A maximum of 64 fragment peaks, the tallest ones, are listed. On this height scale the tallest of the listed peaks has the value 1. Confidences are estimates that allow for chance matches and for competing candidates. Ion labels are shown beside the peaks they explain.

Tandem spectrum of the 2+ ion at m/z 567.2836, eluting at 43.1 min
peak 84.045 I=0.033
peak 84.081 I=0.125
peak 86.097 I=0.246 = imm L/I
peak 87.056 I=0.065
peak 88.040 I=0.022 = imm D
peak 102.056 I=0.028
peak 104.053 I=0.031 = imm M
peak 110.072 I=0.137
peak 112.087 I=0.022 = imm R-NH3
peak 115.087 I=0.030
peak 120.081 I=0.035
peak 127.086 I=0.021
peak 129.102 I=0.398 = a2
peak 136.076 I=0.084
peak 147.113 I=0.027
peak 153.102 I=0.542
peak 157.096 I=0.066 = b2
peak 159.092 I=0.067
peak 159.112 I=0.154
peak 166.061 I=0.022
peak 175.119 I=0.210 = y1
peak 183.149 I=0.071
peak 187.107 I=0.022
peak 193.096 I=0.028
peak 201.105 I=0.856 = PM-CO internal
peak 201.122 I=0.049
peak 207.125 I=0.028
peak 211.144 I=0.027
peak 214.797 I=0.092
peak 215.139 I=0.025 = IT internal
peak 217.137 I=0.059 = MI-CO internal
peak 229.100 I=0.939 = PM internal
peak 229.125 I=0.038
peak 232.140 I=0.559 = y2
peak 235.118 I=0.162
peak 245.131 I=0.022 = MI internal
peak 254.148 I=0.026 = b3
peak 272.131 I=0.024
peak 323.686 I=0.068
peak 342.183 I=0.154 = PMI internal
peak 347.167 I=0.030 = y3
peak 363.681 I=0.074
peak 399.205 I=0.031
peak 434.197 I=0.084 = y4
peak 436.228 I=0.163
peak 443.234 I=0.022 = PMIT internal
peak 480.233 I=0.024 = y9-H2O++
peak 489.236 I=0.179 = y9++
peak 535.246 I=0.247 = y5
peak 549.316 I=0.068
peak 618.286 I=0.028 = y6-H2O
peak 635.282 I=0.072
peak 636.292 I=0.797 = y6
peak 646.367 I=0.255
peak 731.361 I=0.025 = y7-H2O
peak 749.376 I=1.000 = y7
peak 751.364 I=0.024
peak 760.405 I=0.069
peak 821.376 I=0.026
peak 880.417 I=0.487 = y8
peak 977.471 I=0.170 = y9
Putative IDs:
  GVPMITTSDGR: 99%
Elemental formula: C46H80N14O17S | Monoisotopic mass: 1132.5547 Da | Error: -1.8 ppm | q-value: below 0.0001 | Precursor neutral mass: 1132.553 Da | Residues the ladder does not order: G1-V2
Probably mixed in: SVPHTSETVNPIFNR (3+, m/z 566.63): b2 187.11, y3 436.23, y4 549.32, y5 646.37, y6 760.41

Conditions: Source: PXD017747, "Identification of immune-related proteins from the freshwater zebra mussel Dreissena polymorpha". In terms of species, the sample is from Dreissena polymorpha. Proteolysis was carried out with trypsin. Instrument | Q Exactive HF.